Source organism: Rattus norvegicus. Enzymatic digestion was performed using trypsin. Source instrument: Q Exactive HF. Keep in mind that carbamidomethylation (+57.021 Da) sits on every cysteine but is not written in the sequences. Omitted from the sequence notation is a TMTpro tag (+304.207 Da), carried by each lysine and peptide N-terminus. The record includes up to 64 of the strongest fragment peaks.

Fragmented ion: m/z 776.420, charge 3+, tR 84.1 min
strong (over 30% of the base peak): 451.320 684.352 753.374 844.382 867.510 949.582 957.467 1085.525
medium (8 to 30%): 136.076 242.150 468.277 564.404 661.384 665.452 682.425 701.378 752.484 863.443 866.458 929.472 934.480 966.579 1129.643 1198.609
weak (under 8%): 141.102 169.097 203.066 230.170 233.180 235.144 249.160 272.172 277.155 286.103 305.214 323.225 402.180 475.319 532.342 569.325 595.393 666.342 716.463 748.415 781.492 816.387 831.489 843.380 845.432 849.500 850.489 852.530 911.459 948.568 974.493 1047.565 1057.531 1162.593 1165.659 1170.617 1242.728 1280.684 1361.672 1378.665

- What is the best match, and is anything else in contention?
  GLGESDALDSEPAVSPLLPR
Probability correct: 99%
Other possibilities: n/a

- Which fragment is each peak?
  - 272.172: y2
- 305.214: tag ion
- 475.319: b2
- 532.342: b3
- 595.393: y5
- 661.384: b4
- 682.425: y6
- 748.415: b5
- 781.492: y7
- 845.432: b6-18
- 852.530: y8
- 863.443: b6
- 934.480: b7
- 949.582: y9
- 1047.565: b8
- 1162.593: b9
- 1165.659: y11
- 1280.684: y12
- 1378.665: b11

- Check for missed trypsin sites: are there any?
  The peptide contains none.

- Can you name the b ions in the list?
  b2, b3, b4, b5, b6, b7, b8, b9 and b11.

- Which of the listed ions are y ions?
  y2, y5, y6, y7, y8, y9, y11 and y12.

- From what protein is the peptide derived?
  Tyrosine-protein kinase (Abl1, E9PT20), residues 574 to 593.